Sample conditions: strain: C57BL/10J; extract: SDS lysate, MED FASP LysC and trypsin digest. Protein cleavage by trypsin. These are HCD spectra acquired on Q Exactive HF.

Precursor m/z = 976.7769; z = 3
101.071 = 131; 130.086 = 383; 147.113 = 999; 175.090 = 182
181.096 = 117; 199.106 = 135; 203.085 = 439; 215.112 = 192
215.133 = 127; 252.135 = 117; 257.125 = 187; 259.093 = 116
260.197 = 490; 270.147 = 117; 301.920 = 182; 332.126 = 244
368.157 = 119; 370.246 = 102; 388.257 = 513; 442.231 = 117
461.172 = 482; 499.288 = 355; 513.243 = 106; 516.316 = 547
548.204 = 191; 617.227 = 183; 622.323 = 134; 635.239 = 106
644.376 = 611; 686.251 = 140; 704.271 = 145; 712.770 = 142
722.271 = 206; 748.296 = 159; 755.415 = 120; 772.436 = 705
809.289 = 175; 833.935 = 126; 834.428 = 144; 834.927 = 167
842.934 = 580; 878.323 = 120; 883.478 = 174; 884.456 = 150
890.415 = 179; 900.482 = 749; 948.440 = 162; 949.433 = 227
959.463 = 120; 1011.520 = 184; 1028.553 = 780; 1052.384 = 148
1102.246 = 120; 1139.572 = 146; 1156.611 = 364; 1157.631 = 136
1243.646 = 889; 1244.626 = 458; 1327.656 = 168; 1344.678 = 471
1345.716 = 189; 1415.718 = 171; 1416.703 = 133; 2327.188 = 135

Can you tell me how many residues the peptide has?
The peptide is 28 residues long.

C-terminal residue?
K, lysine.

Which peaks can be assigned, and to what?
imm. Q at 101.071 | y1-NH3 at 130.086 | y1 at 147.113 | a2 at 175.090 | int PT-H2O at 181.096 | int PT at 199.106 | b2 at 203.085 | int PTA-H2O at 252.135 | int QQ at 257.125 | int EE at 259.093 | y2 at 260.197 | int PTA at 270.147 | b3 at 332.126 | y3-H2O at 370.246 | y3 at 388.257 | y7-NH3++ at 442.231 | b4 at 461.172 | y4-NH3 at 499.288 | int QQQQ at 513.243 | y4 at 516.316 | b5 at 548.204 | b6-H2O at 617.227 | y10++ at 622.323 | b6 at 635.239 | y5 at 644.376 | b7 at 722.271 | y6-NH3 at 755.415 | y6 at 772.436 | b8 at 809.289 | y15-H2O++ at 833.935 | y15-NH3++ at 834.428 | y15-NH3++ iso1 at 834.927 | y15++ at 842.934 | b9-H2O at 878.323 | y7-NH3 at 883.478 | y7 at 900.482 | y8-NH3 at 1011.520 | y8 at 1028.553 | b11-H2O at 1052.384 | y9-NH3 at 1139.572 | y9 at 1156.611 | y10 at 1243.646 | y11-NH3 at 1327.656 | y11 at 1344.678 | y12 at 1415.718

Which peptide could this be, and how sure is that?
MAEESSSSSSSSSPTAATSQQQQQQQLK [very strong]

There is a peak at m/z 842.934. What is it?
You are looking at y15++ at m/z 842.934, which corresponds to the last 15 residues (PTAATSQQQQQQQLK), charge 2+.

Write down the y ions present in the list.
y1, y2, y3, y4, y5, y6, y7, y8, y9, y10, y11, y12 and y15.